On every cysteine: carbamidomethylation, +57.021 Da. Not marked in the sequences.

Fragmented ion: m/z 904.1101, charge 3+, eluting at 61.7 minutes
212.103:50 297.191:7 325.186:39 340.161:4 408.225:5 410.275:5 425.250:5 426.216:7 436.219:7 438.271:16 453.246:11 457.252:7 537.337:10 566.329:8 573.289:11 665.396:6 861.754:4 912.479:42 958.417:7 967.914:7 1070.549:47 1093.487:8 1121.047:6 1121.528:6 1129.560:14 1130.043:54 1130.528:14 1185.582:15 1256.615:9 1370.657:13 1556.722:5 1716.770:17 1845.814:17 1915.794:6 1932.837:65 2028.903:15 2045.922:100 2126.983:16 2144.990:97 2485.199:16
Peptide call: GAPNILVLSECWNADGTPNKFNHR
Estimated confidence: near certain, 99%
Chemical formula: C118H180N36O36S; Calculated mass: 2709.3082 Da; Backbone bonds with an ion: 16 of 23; Taxon: Sordaria macrospora; Precursor neutral mass: 2709.308 Da; Order taken from the database: G1-P3, G16-T17, P18-K20, N22-R24
Identified fragments:
212.103 50 int. PN
297.191 7 n/a
325.186 39 int. PNI
340.161 4 b4
408.225 5 n/a
410.275 5 n/a
425.250 5 a5
426.216 7 y3
436.219 7 b5-NH3
438.271 16 int. PNIL
453.246 11 b5
457.252 7 n/a
537.337 10 int. PNILV
566.329 8 b6
573.289 11 y4
665.396 6 b7
861.754 4 n/a
912.479 42 y7
958.417 7 y16-NH3++
967.914 7 n/a
1070.549 47 y9
1093.487 8 n/a
1121.047 6 n/a
1121.528 6 n/a
1129.560 14 n/a
1130.043 54 n/a
1130.528 14 n/a
1185.582 15 y10
1256.615 9 y11
1370.657 13 y12
1556.722 5 y13
1716.770 17 y14
1845.814 17 y15
1915.794 6 y16-NH3
1932.837 65 y16
2028.903 15 y17-NH3
2045.922 100 y17
2126.983 16 y18-H2O
2144.990 97 y18
2485.199 16 y21

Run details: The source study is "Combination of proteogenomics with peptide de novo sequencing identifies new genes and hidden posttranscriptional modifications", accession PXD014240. The biological source of the sample is Sordaria macrospora. The peptides result from digestion with trypsin.